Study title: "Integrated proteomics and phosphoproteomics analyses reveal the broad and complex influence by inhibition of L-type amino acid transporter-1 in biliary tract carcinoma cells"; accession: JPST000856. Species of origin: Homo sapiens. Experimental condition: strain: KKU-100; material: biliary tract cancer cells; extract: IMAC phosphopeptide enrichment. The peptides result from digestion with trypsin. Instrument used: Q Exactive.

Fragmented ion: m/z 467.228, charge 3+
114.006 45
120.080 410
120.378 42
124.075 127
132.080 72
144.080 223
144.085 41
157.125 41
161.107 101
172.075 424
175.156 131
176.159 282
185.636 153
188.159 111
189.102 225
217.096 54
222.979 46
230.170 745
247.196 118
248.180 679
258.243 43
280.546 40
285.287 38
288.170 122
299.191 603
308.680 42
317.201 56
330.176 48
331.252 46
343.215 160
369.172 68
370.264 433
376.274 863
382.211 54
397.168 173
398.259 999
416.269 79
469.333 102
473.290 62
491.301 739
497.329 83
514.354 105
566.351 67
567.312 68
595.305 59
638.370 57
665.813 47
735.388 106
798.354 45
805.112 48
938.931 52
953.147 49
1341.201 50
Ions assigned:
120.080  immonium F
230.170  whole tag
369.172  a(1)
376.274  y(1)
397.168  b(1)
398.259  b(2)-98
473.290  y(2)-18
491.301  y(2)
497.329  b(3)-98
567.312  a(3)
595.305  b(3)
638.370  y(3)
Best match: (+229.16)-S(+79.97)VVS(+79.97)FDK(+229.16)
Assignment confidence: confident, 99%
Next best: nothing close
Molecular formula: C51[13C]8H98N10[15N]2O22P2
Calculated mass: 1398.6603 Da
Bonds covered: 5 of 6
Protein's organism: Homo sapiens
Precursor neutral mass: 1398.662 Da
Order not shown by the fragments: none